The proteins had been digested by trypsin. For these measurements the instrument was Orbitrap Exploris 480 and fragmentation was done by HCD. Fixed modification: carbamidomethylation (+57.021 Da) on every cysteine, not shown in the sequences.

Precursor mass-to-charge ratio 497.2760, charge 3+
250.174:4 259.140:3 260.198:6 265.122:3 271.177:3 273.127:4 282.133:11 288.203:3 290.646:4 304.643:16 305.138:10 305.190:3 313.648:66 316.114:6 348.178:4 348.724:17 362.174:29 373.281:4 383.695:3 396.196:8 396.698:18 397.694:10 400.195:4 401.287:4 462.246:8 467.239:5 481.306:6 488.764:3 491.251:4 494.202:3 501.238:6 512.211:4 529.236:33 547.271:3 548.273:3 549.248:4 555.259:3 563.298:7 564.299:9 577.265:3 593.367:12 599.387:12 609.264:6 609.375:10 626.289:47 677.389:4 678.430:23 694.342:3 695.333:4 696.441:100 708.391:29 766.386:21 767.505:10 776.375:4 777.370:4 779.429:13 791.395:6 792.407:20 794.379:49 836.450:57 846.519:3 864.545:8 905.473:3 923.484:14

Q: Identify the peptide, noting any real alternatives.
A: QRDEPPAPTPIIR
Confidence in the match: 99%

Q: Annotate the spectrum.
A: {"265.122": "b(4)^2+", "271.177": "y(2)-NH3", "288.203": "y(2)", "304.643": "b(5)-H2O^2+", "305.138": "b(5)-NH3^2+", "313.648": "b(5)^2+", "348.724": "y(6)^2+", "362.174": "b(6)^2+", "397.694": "b(7)^2+", "400.195": "b(3)", "401.287": "y(3)", "501.238": "a(4)", "512.211": "b(4)-NH3", "529.236": "b(4)", "599.387": "y(5)", "609.264": "b(5)-NH3", "626.289": "b(5)", "678.430": "y(6)-H2O", "696.441": "y(6)", "766.386": "a(7)", "776.375": "b(7)-H2O", "794.379": "b(7)", "846.519": "y(8)-H2O"}
Probably mixed in: ASGADGYILK, 2+, precursor 497.76. Ions: y(2) 260.198, y(3) 373.281, y(5) 593.367, y(6) 708.391, y(7) 779.429, y(8) 836.450, y(9) 923.484